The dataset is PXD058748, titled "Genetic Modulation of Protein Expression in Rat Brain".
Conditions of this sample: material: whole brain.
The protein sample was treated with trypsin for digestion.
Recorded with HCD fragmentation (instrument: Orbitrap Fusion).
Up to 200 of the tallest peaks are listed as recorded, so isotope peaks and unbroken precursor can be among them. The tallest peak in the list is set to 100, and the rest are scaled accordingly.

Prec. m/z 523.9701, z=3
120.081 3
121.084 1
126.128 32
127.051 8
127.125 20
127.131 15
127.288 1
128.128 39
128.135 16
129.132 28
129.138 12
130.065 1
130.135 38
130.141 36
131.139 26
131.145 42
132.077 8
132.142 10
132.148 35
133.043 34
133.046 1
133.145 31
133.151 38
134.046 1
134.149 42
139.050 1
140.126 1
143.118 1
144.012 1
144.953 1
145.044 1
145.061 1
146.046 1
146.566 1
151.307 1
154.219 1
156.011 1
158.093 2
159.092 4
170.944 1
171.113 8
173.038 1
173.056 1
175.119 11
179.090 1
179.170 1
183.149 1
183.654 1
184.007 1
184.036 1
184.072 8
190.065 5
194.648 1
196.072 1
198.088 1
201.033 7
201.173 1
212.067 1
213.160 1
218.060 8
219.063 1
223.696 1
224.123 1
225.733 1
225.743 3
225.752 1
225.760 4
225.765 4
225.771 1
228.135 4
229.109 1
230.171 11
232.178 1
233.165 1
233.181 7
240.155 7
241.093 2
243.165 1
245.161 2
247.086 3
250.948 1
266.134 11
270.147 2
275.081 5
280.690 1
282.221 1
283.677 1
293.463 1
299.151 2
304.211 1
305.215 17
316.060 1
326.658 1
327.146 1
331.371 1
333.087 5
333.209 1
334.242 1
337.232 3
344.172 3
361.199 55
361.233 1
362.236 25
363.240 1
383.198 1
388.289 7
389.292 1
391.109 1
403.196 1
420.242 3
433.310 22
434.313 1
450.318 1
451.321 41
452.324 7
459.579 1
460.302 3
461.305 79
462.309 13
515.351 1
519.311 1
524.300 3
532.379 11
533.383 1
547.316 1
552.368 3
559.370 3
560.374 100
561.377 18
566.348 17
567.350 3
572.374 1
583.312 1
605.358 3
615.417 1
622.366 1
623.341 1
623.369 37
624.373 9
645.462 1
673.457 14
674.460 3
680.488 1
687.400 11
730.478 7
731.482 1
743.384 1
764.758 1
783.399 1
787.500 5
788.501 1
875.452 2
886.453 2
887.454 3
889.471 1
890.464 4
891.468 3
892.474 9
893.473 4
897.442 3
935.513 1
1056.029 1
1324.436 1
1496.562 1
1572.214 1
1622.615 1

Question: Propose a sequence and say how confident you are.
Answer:
- [TMTpro]-GVVLGGC[Carbamidomethyl]GDK[TMTpro] - 99%

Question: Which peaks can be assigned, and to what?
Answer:
y1: 451.321
y2: 566.348
y2++: 283.677
y3: 623.369
y4: 783.399
y6: 897.442
b1: 362.236
b2: 461.305
b3: 560.374
b4: 673.457
b5: 730.478
b6: 787.500
y3-H2O: 605.358
y4-H2O++: 383.198
a1: 334.242
a2: 433.310
a3: 532.379
a4: 645.462
int(LG-CO): 143.118
int(GD-CO): 145.061
int(LG): 171.113
int(GD): 173.056
int(GC[Carbamidomethyl]-CO): 190.065
int(VL): 213.160
int(GC[Carbamidomethyl]): 218.060
int(LGG): 228.135
int(GGC[Carbamidomethyl]): 275.081
int(C[Carbamidomethyl]GD): 333.087
imm C(cam): 133.043
whole tag: 305.215
reporter: 126.128
reporter: 127.125
reporter: 127.131
reporter: 128.128
reporter: 128.135
reporter: 129.132
reporter: 129.138
reporter: 130.135
reporter: 130.141
reporter: 131.139
reporter: 131.145
reporter: 132.142
reporter: 132.148
reporter: 133.145
reporter: 133.151
reporter: 134.149
int(GC[Carbamidomethyl]) iso1: 219.063
b1 iso1: 363.240
a2 iso1: 434.313
y1 iso1: 452.324
b2 iso1: 462.309
a3 iso1: 533.383
b3 iso1: 561.377
y2 iso1: 567.350
y3 iso1: 624.373
b4 iso1: 674.460
b5 iso1: 731.482
b6 iso1: 788.501

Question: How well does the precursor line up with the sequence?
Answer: The calculated value is m/z 523.9687, and the resulting error is +2.7 ppm.

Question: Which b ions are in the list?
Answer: b1, b2, b3, b4, b5 and b6.

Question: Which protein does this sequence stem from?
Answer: 4-aminobutyrate aminotransferase, mitochondrial (Abat, P50554), residues 461 to 470.

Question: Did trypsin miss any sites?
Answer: Missed cleavages: none.